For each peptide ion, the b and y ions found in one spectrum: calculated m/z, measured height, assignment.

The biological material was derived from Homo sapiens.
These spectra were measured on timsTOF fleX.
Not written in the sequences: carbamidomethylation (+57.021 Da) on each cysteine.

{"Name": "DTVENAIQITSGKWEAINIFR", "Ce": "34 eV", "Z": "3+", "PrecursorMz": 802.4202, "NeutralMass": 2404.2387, "mass_to_charge": [316.150, 445.193, 524.782, 549.314, 559.236, 630.273, 660.857, 662.398, 711.380, 733.436, 743.357, 767.922, 831.952, 862.478, 872.431, 888.494, 924.012, 981.034, 984.500, 1045.555, 1048.557, 1085.547, 1095.089, 1116.071], "rel": [42, 71, 69, 46, 54, 53, 57, 10, 100, 60, 33, 59, 60, 41, 66, 71, 42, 46, 57, 62, 45, 62, 28, 29], "annotation": ["b3", "b4", "y8++", "y4", "b5", "b6", "y11++", "y5", "y12++", "y6", "b7", "y13++", "y14++", "y7", "b16++", "y15++", "y16++", "y17++", "b9", "y18++", "y8", "b10", "y19++", "b20++"]}

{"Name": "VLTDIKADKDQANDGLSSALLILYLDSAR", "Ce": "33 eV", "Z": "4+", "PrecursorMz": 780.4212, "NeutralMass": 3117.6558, "mass_to_charge": [448.215, 475.769, 542.318, 561.299, 614.333, 670.413, 724.362, 741.451, 764.386, 837.446, 892.955, 936.471, 950.531, 971.989, 1028.531, 1063.615, 1085.073, 1099.599, 1141.616, 1176.699], "rel": [26, 54, 39, 31, 66, 52, 100, 61, 45, 54, 46, 42, 44, 49, 51, 47, 32, 29, 29, 21], "annotation": ["y4", "y8++", "b5", "y5", "b11++", "b6", "y6", "b7", "b14++", "y7", "b17++", "b18++", "y8", "b19++", "b20++", "y9", "b21++", "b10", "b22++", "y10"]}

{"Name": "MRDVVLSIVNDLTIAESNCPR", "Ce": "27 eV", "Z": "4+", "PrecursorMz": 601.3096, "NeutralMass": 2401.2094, "mass_to_charge": [502.244, 546.245, 564.316, 601.313, 621.829, 633.277, 728.895, 762.320, 785.437, 801.401, 801.429, 833.357, 1013.581, 1047.489], "rel": [100, 75, 63, 78, 40, 94, 48, 83, 29, 80, 82, 28, 74, 52], "annotation": ["b4", "y4", "b10++", "b5", "b11++", "y5", "b13++", "y6", "b14++", "y14++", "b7", "y7", "b9", "y9"]}

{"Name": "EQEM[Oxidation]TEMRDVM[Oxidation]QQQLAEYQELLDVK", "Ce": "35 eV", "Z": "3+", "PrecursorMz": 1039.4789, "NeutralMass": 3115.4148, "mass_to_charge": [361.208, 474.292, 587.376, 604.314, 724.885, 788.914, 834.837, 844.477, 852.944, 898.866, 955.408, 990.927, 1007.541, 1055.448, 1136.583, 1136.980, 1207.620, 1320.705, 1322.072, 1436.128, 1485.662], "rel": [20, 47, 56, 96, 56, 34, 71, 22, 100, 56, 42, 51, 20, 65, 17, 58, 39, 21, 28, 46, 33], "annotation": ["y3", "y4", "y5", "y10++", "y12++", "y13++", "b13++", "y7", "y14++", "b14++", "b15++", "b16++", "y8", "b17++", "y9", "b18++", "y10", "y11", "b21++", "b23++", "b24++"]}

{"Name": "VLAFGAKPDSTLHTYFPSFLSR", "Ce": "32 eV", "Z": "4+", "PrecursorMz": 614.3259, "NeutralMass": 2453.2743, "mass_to_charge": [609.336, 627.817, 669.364, 706.388, 853.457, 884.439, 948.486, 1012.515, 1016.520, 1117.568, 1254.627, 1555.790], "rel": [69, 60, 100, 17, 34, 77, 30, 56, 64, 13, 79, 13], "annotation": ["y5", "y10++", "b13++", "y6", "y7", "y15++", "y16++", "y18++", "y8", "y9", "y10", "y13"]}

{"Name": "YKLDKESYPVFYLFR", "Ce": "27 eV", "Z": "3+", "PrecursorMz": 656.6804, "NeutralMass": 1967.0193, "mass_to_charge": [292.166, 322.187, 435.271, 471.266, 514.258, 520.277, 552.797, 562.785, 598.335, 612.319, 648.372, 685.853, 724.882, 745.403, 767.385, 777.414, 782.396, 838.938, 844.472, 864.446, 941.524, 1027.510, 1223.631, 1320.662], "rel": [28, 13, 42, 46, 24, 5, 29, 25, 44, 46, 20, 22, 28, 100, 35, 18, 12, 21, 13, 47, 20, 30, 4, 10], "annotation": ["b2", "y2", "y3", "y7++", "b8++", "b4", "y8++", "b9++", "y4", "b10++", "b5", "b11++", "y11++", "y5", "b12++", "b6", "y12++", "y13++", "y6", "b7", "y7", "b8", "b10", "y10"]}

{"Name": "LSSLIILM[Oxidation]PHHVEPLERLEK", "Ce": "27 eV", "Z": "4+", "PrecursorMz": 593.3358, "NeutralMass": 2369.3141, "mass_to_charge": [401.239, 514.324, 625.349, 627.408, 674.383, 693.878, 742.404, 815.922, 872.464, 884.520, 887.527, 929.006, 985.548, 1013.563, 1112.631], "rel": [86, 44, 79, 40, 19, 56, 67, 52, 100, 94, 22, 45, 54, 28, 49], "annotation": ["b4", "b5", "y10++", "b6", "y5", "y11++", "y12++", "y13++", "y14++", "y7", "b8", "y15++", "y16++", "y8", "y9"]}

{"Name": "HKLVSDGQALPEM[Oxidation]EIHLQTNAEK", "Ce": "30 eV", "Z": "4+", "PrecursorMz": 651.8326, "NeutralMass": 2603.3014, "mass_to_charge": [468.749, 525.291, 680.373, 690.342, 729.848, 778.375, 834.917, 936.490, 1053.569], "rel": [85, 61, 72, 71, 68, 100, 48, 49, 52], "annotation": ["b9++", "b10++", "b6", "y6", "y12++", "y13++", "y14++", "b9", "y9"]}

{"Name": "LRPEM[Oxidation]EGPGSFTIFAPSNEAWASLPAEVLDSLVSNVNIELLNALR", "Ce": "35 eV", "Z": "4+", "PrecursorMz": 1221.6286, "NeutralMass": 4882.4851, "mass_to_charge": [288.203, 586.367, 678.386, 828.494, 941.578, 1055.621, 1167.547, 1303.123], "rel": [95, 29, 100, 36, 12, 56, 75, 82], "annotation": ["y2", "y5", "y12++", "y7", "y8", "y9", "b21++", "b24++"]}

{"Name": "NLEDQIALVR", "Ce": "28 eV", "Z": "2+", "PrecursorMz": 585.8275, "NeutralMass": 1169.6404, "mass_to_charge": [357.177, 458.309, 472.204, 571.393, 600.262, 699.451, 713.346, 784.384, 814.478, 897.468, 943.521, 996.536], "rel": [26, 40, 52, 17, 18, 50, 57, 44, 100, 16, 77, 33], "annotation": ["b3", "y4", "b4", "y5", "b5", "y6", "b6", "b7", "y7", "b8", "y8", "b9"]}

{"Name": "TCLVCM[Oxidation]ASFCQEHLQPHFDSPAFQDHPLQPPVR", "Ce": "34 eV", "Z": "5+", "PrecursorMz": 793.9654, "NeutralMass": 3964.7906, "mass_to_charge": [375.170, 468.293, 474.238, 529.791, 596.352, 634.269, 794.915, 806.488, 820.820, 852.341, 939.373, 943.547, 994.492, 1043.019, 1232.120], "rel": [55, 100, 9, 67, 61, 46, 59, 29, 66, 43, 31, 68, 64, 58, 62], "annotation": ["b3", "y4", "b4", "y9++", "y5", "b5", "y14++", "y7", "b13++", "b7", "b8", "y8", "y17++", "y18++", "y21++"]}

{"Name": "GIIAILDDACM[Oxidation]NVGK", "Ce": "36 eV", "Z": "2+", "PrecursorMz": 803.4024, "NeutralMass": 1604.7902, "mass_to_charge": [355.234, 417.246, 468.318, 564.281, 581.402, 696.429, 724.312, 795.349, 910.376, 1025.403, 1138.487, 1251.571, 1303.602, 1322.608, 1402.671], "rel": [92, 100, 66, 44, 77, 51, 66, 41, 90, 100, 52, 43, 46, 52, 39], "annotation": ["b4", "y4", "b5", "y5", "b6", "b7", "y6", "y7", "y8", "y9", "y10", "y11", "b12", "y12", "b13"]}

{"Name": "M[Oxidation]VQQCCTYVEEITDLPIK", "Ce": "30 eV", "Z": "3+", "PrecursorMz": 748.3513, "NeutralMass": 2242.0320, "mass_to_charge": [357.250, 400.250, 470.334, 529.292, 686.408, 799.492, 823.290, 924.337, 928.535, 1057.578, 1087.401], "rel": [21, 75, 100, 65, 57, 42, 65, 23, 46, 48, 19], "annotation": ["y3", "y7++", "y4", "y9++", "y6", "y7", "b6", "b7", "y8", "y9", "b8"]}

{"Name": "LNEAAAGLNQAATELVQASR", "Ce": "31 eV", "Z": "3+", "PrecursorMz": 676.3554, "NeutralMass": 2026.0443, "mass_to_charge": [333.188, 337.203, 357.177, 428.214, 452.248, 461.247, 499.251, 560.315, 570.288, 627.310, 644.336, 673.399, 729.389, 740.394, 764.908, 802.442, 835.945, 854.437, 900.466, 903.489, 974.527, 982.495, 1045.564, 1053.532, 1124.569, 1173.622, 1354.660, 1400.749, 1467.744], "rel": [30, 100, 34, 54, 36, 50, 62, 70, 37, 21, 57, 39, 48, 62, 30, 70, 56, 52, 40, 46, 51, 22, 27, 28, 13, 26, 23, 13, 7], "annotation": ["y3", "y6++", "b3", "b4", "y8++", "y4", "b5", "y5", "b6", "b7", "y12++", "y6", "y14++", "b8", "y15++", "y7", "y17++", "b9", "y18++", "y8", "y9", "b10", "y10", "b11", "b12", "y11", "b14", "y13", "b15"]}